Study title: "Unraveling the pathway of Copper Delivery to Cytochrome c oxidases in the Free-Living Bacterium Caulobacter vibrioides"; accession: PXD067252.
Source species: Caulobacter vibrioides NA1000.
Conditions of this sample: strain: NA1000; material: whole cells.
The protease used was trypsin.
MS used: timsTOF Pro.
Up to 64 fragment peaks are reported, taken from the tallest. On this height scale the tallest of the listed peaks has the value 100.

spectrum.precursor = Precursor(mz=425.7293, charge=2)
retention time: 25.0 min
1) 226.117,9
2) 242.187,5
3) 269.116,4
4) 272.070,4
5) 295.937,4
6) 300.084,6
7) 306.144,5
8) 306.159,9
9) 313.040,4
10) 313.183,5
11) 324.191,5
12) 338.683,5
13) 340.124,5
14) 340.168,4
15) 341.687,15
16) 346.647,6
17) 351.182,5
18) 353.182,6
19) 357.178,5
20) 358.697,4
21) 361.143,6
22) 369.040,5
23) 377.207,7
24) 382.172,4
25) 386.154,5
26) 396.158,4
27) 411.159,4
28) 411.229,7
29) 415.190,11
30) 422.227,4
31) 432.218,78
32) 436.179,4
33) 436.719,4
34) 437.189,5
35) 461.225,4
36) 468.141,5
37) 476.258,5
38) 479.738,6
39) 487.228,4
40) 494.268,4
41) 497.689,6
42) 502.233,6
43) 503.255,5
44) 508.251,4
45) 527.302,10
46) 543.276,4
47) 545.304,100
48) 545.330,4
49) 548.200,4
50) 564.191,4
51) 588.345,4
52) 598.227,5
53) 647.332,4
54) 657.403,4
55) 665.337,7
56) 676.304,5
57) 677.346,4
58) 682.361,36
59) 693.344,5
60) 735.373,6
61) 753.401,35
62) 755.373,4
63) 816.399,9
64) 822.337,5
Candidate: PAHIGAER
Assignment confidence: 98%
Backbone bonds with an ion: 5 of 7 | Observed mass: 849.444 Da | Termini: one end was not made by the enzyme
Interpreted peaks: y5 (545.304), y4 (432.218), y6 (682.361), y7 (753.401), y6^2 (341.687), y4-NH3 (415.190), y5-H2O (527.302), b3 (306.159), y6-NH3 (665.337), y7^2 (377.207), b5 (476.258)